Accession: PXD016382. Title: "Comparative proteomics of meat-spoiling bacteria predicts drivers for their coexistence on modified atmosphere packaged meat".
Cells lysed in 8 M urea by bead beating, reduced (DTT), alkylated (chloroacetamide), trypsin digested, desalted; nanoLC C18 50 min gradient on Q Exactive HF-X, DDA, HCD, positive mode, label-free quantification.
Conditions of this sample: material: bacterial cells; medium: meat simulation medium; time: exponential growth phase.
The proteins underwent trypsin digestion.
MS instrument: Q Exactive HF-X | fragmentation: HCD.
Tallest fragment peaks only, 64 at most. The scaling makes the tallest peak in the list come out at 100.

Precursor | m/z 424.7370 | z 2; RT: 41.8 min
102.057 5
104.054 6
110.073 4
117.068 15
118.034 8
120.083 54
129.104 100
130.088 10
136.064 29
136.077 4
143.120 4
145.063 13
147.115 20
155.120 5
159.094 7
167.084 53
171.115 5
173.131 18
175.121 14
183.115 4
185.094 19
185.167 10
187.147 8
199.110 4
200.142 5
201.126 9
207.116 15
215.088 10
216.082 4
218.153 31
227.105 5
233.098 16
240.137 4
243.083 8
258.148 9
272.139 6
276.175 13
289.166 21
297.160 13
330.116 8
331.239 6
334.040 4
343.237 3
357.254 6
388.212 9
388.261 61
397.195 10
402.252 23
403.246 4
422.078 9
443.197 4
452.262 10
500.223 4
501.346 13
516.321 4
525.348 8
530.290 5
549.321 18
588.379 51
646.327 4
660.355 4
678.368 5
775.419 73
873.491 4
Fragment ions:
m/z 102.057: a1
m/z 104.054: imm(M)
m/z 129.104: y1-H2O
m/z 130.088: y1-NH3
m/z 147.115: y1
m/z 200.142: y2-H2O
m/z 201.126: y2-NH3
m/z 218.153: y2
m/z 233.098: a2
m/z 240.137: internal SLG-H2O
m/z 243.083: b2-H2O
m/z 258.148: internal SLG
m/z 330.116: b3-H2O
m/z 331.239: y3
m/z 388.261: y4
m/z 443.197: b4-H2O
m/z 500.223: b5-H2O
m/z 501.346: y5
m/z 588.379: y6
Suggested sequence: EMSLGLAK
Probability: 99%
Could also be: none found
Modifications: none; Chemical formula: C36H65N9O12S; Calculated monoisotopic mass: 847.4473 Da; Precursor mass error: +14.3 ppm; Bonds covered: 6 of 7; From protein: tRNA-dihydrouridine synthase (RAK27_12265, A0AAW9JUZ8); Position in protein: 86-93; Taxon: Carnobacterium maltaromaticum; Measured neutral mass: 847.459 Da; Order not shown by the fragments: E1-M2